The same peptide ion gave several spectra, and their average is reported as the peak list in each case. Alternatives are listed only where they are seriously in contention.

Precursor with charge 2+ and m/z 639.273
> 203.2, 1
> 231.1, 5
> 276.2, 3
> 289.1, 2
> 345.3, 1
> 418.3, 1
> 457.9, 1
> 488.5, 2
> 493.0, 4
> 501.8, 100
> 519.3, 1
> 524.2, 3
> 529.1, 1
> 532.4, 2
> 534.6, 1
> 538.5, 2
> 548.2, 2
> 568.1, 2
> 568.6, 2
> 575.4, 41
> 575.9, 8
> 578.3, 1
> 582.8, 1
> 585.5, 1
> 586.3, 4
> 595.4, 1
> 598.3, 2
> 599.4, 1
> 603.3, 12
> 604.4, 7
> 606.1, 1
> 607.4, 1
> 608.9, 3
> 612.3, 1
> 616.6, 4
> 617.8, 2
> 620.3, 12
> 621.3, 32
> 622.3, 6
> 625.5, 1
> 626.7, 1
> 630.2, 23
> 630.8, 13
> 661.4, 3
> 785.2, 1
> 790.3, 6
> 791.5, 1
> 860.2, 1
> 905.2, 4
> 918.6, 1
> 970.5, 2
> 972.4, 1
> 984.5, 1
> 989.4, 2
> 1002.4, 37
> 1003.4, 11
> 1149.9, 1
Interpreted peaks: 276.2 is b3+ | 289.1 is y2+ | 488.5 is b5+ | 493.0 is y8-H2O++ | 501.8 is y8++ | 532.4 is y4+ | 575.4 is y9++ | 630.2 is precursor-H2O++ | 661.4 is y5+ | 790.3 is y6+ | 1002.4 is y8+ | 1003.4 is y8+ iso1
First choice: GAFPDEENENR
Confidence in the match: almost certain, 99%
PTMs: none
Chemical formula: C52H76N16O22
Monoisotopic mass: 1276.5320 Da
Bond coverage: 6 of 10
Source protein: U3 small nucleolar RNA-associated protein 5 (utp5, Q9HE11)
Protein positions: 638-648
Organism: Schizosaccharomyces pombe
Order not fixed by the main ion series: G1-A2, P4-D5, N8-E9, N10-R11

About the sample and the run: Origin (species): Schizosaccharomyces pombe. The spectra were recorded with CID fragmentation. Fragments were measured at unit resolution, so match them within 0.5 m/z.